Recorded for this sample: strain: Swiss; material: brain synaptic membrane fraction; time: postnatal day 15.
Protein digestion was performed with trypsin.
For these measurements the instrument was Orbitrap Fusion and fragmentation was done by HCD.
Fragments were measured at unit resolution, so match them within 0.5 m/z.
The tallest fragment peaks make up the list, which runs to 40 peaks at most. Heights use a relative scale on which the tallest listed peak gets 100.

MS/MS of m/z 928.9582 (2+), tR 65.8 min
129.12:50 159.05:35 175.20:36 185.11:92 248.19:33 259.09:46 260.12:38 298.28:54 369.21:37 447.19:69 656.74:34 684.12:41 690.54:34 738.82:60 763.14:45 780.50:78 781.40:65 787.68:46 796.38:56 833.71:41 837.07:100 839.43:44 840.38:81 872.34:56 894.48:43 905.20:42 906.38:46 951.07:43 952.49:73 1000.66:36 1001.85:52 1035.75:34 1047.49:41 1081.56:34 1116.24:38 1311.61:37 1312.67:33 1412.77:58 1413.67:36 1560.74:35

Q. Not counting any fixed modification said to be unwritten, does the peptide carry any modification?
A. No.

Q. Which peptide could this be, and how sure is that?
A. LAIFTDDIKMDSQMTK
Reliability: firm

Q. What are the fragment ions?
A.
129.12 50 y1-H2O
159.05 35 unknown
175.20 36 unknown
185.11 92 b2
248.19 33 y2
259.09 46 unknown
260.12 38 unknown
298.28 54 b3
369.21 37 unknown
447.19 69 unknown
656.74 34 unknown
684.12 41 unknown
690.54 34 unknown
738.82 60 unknown
763.14 45 unknown
780.50 78 y13^2+
781.40 65 unknown
787.68 46 unknown
796.38 56 unknown
833.71 41 unknown
837.07 100 y14^2+
839.43 44 unknown
840.38 81 y7
872.34 56 unknown
894.48 43 unknown
905.20 42 unknown
906.38 46 unknown
951.07 43 unknown
952.49 73 unknown
1000.66 36 unknown
1001.85 52 unknown
1035.75 34 unknown
1047.49 41 unknown
1081.56 34 y9
1116.24 38 unknown
1311.61 37 y11
1312.67 33 y11 M+1
1412.77 58 y12
1413.67 36 y12 M+1
1560.74 35 unknown

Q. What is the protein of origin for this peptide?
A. Syntaxin-1B (Stx1b, P61264), residues 173 to 188.

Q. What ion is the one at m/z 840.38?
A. Ion: y7. m/z: 840.38. Corresponds to the last 7 residues (MDSQMTK), charge 1+.

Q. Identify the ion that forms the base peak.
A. The peak at m/z 837.07 is the ion y14^2+, which here means the last 14 residues (IFTDDIKMDSQMTK), charge 2+.

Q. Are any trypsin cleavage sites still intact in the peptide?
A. Missed sites: 1, after K9.